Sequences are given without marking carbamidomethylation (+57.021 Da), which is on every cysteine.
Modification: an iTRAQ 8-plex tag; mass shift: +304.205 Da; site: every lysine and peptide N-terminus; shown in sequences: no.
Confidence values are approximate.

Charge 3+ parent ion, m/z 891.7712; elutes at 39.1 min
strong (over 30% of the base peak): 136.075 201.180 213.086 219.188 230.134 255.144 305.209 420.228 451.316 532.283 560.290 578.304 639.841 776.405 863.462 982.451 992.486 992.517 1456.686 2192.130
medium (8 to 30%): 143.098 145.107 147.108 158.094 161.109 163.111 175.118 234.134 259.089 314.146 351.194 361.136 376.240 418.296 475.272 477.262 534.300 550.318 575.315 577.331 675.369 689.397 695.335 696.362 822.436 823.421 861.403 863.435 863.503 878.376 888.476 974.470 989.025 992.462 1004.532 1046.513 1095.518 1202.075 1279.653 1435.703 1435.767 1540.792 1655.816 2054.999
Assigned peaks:
* 175.12 = y1 +R
* 863.46 = y8
* 992.49 = y9 +E
* 477.26 = b2 +DG
* 578.30 = b3 +T
* 675.37 = b4 +P
* 822.44 = b5 +F
* 982.45 = b6 +C
* 158.09 = y1-NH3
* 560.29 = b3-H2O
* 550.32 = a3
Top hit: DGTPFCLSSADLIESTTVAQTR (prob. 0.90)
Calculated monoisotopic mass: 2672.3270 Da; Bonds covered: 8 of 21; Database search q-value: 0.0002; Neutral mass: 2672.292 Da

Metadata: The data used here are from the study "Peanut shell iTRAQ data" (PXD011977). Material from Arachis hypogaea was analysed. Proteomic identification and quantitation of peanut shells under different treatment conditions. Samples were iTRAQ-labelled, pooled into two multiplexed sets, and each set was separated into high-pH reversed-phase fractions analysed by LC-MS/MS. Recorded for this sample: run type: fraction series; material: shell; extract: high-pH reversed-phase peptide fraction; itraq channels: mixed treatment conditions. Digestion of the proteins employed trypsin. The experiment used TripleTOF 5600 as its mass spectrometer.